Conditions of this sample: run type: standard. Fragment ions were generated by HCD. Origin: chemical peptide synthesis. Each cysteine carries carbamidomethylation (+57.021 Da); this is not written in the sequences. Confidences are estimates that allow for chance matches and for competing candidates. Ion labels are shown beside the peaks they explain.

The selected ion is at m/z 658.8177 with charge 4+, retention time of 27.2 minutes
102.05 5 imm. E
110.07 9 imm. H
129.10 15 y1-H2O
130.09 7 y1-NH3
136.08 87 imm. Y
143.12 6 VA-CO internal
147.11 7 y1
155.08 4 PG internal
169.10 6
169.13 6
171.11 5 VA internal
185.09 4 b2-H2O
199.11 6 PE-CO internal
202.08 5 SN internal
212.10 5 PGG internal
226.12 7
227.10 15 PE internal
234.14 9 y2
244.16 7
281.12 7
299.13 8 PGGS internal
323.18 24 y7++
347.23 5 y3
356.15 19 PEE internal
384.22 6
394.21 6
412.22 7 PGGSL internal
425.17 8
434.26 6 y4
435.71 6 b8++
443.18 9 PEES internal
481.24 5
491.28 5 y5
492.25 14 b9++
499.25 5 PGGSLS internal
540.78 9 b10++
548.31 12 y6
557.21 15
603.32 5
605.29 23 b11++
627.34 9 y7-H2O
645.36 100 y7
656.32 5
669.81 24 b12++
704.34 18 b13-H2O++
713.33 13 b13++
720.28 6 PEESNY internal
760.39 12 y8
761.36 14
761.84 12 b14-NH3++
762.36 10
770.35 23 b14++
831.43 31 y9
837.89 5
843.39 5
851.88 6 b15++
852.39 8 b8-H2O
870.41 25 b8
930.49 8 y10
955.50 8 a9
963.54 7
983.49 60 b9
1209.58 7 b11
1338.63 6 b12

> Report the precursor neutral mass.
2631.242 Da [(m/z − 1.00728) × 4].

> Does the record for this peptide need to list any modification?
None to report.

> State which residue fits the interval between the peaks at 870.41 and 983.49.
The match is leucine or isoleucine (L/I): gap 113.08, residue mass 113.08.

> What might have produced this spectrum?
TTSHTRGEIPEESNYVADPGGSLSK
Conf.: 99%

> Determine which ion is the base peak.
The peak at m/z 645.36 is the ion y7, which here means the last 7 residues (PGGSLSK), charge 1+.

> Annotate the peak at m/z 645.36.
m/z 645.36 is assigned as y7, that is, the last 7 residues (PGGSLSK), charge 1+.

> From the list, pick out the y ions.
y1, y2, y3, y4, y5, y6, y7, y8, y9 and y10.

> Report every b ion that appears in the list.
b8, b9, b10, b11, b12, b13, b14 and b15.